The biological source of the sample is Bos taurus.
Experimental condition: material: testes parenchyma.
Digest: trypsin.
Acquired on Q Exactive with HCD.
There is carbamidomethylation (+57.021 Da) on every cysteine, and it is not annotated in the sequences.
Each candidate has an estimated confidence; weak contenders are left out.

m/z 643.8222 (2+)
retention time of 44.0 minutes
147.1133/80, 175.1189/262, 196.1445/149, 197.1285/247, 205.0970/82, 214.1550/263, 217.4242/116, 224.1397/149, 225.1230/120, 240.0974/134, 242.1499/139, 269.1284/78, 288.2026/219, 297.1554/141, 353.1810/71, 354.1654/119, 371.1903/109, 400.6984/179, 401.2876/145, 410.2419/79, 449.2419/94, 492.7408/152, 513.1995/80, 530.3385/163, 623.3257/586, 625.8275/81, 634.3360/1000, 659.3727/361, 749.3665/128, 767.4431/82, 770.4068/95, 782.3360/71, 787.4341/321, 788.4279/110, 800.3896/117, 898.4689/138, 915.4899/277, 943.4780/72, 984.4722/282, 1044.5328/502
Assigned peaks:
147.1133	y1 +K
767.4431	y6
Best match: ENFELQEHIK
Estimated confidence: 60%